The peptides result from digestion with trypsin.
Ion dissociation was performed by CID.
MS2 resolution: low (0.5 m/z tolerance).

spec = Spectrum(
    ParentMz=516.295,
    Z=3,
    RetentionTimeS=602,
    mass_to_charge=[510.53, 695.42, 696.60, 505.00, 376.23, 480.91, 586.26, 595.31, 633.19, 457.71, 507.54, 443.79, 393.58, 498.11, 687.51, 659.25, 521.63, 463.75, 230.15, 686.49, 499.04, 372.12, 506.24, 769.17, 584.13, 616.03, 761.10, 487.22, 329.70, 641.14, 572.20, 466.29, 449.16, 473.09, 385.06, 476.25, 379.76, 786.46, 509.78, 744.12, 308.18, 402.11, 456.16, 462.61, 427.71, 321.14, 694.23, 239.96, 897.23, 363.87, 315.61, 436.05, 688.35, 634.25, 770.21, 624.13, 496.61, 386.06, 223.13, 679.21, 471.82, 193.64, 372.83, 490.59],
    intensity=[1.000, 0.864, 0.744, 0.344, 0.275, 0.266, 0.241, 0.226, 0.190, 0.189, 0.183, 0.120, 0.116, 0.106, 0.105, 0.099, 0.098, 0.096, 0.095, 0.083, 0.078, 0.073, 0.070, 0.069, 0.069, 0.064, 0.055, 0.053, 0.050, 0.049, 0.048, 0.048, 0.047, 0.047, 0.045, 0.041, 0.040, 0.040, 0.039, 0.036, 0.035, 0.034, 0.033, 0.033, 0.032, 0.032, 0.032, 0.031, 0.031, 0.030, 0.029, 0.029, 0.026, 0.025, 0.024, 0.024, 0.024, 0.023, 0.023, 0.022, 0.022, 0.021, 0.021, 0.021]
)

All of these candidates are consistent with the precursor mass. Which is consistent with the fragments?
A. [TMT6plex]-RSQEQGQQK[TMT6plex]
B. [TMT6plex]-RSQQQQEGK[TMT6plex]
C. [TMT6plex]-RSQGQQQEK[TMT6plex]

Answer: C

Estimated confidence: 99%
Ions assigned: 329.70 -> b4²⁺, 376.23 -> y1, 393.58 -> b5²⁺, 456.16 -> b2-NH3, 457.71 -> b6²⁺, 473.09 -> b2, 505.00 -> y2, 510.53 -> precursor-H2O³⁺, 521.63 -> b7²⁺, 586.26 -> b8²⁺, 633.19 -> y3, 634.25 -> y3 isotope